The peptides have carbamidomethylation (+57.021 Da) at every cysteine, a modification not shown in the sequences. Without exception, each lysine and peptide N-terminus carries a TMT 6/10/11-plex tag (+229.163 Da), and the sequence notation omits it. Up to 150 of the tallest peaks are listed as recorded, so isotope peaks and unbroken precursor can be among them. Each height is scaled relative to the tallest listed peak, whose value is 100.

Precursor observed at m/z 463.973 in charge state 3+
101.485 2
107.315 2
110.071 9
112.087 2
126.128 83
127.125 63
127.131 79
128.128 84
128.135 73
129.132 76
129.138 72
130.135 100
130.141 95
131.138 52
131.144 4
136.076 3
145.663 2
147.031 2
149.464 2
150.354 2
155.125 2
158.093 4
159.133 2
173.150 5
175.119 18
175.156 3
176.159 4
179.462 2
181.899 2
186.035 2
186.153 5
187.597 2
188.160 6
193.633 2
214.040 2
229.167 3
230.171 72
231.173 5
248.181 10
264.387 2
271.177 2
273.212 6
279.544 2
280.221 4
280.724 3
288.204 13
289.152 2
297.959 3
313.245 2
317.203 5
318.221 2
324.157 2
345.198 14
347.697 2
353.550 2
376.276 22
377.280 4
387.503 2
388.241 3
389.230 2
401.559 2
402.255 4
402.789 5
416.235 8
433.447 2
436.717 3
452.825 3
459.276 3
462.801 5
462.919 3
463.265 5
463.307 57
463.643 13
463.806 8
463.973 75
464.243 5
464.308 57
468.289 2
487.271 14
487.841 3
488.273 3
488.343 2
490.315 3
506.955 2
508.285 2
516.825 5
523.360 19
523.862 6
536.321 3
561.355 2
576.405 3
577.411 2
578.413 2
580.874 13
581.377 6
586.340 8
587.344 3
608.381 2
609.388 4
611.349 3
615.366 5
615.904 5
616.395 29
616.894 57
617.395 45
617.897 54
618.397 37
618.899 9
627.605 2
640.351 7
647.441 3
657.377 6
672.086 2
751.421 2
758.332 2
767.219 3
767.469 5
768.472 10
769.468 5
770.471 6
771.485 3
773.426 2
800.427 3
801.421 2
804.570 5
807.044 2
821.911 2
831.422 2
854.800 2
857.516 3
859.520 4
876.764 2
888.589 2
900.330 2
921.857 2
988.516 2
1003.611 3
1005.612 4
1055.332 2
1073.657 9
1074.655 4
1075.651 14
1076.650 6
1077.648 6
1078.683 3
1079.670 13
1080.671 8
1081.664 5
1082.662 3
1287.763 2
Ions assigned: 376.28 = y1 | 804.57 = y3 | 402.79 = y3^2+ | 487.84 = y5^2+ | 523.36 = y6^2+ | 345.20 = b1 | 416.24 = b2 | 487.27 = b3 | 586.34 = b4 | 657.38 = b5 | 317.20 = a1 | 388.24 = a2 | 459.28 = a3 | 463.97 = precursor^3+ | 230.17 = tag ion | 126.13 = reporter | 127.13 = reporter | 127.13 = reporter | 128.13 = reporter | 128.14 = reporter | 129.13 = reporter | 129.14 = reporter | 130.14 = reporter | 130.14 = reporter | 131.14 = reporter | 131.14 = reporter | 231.17 = tag ion isotope | 377.28 = y1 isotope | 464.31 = precursor^3+ isotope | 488.27 = b3 isotope | 488.34 = y5^2+ isotope | 523.86 = y6^2+ isotope | 587.34 = b4 isotope
Possible peptides:
1) DAAVAKK, probability 0.99
Formula: C54[13C]12H115N12[15N]3O16
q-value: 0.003
Species: Mus musculus

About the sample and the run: The sample comes from Mus musculus. Conditions of this sample: strain: C57BL/6 background; material: tibialis anterior muscle; health: mixed: healthy and Duchenne muscular dystrophy models; time: 80 weeks of age; multiplexed genotypes: wild type, mdx, mdx52 (3 mice each). Digestion enzyme: trypsin. The peptide ions were fragmented by HCD; the mass spectrometer was Q Exactive.